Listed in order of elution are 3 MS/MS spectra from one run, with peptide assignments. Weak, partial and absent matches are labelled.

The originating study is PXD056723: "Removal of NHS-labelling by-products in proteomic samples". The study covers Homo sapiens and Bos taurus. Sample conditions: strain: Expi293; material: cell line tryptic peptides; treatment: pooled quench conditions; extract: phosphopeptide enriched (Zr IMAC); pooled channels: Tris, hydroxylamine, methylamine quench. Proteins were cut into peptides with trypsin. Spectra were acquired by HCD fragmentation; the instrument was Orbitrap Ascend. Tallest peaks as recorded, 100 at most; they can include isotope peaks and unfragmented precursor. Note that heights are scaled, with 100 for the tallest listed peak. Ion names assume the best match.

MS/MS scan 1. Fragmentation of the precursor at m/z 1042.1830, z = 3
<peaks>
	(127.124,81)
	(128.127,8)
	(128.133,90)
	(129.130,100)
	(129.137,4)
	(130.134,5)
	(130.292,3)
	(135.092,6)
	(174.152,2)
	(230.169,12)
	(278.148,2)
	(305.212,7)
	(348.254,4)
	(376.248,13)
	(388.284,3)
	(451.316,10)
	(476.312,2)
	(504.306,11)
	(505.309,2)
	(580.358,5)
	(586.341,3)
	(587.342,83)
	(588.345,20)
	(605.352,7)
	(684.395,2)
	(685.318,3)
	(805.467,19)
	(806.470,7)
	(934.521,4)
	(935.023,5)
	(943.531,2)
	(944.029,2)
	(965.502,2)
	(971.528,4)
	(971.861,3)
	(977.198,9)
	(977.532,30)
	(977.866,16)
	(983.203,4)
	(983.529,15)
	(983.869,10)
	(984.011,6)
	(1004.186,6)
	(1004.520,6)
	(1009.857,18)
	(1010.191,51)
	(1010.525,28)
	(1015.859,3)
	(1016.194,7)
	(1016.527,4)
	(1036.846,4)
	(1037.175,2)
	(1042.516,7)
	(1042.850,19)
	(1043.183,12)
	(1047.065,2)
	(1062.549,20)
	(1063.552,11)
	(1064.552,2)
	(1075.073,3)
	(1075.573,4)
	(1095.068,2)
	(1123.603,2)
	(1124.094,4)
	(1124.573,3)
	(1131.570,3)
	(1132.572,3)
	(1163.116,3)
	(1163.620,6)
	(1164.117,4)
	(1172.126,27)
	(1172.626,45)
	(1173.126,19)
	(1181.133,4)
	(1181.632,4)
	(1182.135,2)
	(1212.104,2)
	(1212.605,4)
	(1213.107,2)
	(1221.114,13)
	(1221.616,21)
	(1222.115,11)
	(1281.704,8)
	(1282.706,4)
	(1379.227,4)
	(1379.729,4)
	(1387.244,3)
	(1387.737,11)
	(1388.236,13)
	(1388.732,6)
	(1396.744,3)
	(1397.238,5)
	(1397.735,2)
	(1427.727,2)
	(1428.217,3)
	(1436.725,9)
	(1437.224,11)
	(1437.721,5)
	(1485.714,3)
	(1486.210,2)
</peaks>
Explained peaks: no ion series assigned
Top hit: unknown

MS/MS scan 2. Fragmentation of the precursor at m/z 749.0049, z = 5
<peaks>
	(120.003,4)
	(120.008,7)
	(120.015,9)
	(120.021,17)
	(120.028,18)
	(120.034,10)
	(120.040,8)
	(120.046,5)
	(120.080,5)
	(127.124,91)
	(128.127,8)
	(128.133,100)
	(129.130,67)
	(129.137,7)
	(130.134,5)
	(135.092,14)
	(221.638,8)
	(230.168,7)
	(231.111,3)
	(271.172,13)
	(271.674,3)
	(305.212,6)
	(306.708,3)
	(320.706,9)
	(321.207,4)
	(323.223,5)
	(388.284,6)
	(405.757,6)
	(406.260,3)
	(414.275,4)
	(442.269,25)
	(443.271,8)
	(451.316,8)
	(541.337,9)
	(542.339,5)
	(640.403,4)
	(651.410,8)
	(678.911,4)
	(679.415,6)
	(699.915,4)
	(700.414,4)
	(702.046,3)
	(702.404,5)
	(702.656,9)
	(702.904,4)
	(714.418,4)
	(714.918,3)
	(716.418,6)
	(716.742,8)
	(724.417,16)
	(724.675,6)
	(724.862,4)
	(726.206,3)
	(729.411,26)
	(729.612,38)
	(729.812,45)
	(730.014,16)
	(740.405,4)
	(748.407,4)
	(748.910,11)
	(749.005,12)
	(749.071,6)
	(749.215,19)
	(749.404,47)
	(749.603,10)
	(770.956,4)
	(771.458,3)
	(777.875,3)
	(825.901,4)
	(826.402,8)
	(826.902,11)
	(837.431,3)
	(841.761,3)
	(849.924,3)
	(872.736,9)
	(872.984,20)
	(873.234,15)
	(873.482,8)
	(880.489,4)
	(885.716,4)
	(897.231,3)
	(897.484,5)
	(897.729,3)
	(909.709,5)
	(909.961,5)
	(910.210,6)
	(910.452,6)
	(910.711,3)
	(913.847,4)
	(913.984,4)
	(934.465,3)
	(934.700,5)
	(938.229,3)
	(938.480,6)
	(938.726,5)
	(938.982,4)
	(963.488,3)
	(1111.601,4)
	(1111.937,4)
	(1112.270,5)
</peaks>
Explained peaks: no ion series assigned
Top hit: unassigned

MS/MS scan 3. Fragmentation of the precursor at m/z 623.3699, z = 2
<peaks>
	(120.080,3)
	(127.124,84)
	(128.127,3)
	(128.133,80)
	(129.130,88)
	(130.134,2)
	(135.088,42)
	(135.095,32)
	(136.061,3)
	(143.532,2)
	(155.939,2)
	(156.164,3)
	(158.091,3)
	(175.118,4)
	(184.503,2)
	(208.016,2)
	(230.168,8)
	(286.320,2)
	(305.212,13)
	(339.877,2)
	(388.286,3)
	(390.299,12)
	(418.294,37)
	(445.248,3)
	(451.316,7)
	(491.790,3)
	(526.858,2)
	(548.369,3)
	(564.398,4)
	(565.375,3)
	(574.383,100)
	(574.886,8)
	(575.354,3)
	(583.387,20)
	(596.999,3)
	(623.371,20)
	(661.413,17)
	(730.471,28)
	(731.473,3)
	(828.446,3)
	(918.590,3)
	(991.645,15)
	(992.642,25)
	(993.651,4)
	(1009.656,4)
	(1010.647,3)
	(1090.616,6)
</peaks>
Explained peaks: no ion series assigned
Top hit: no confident match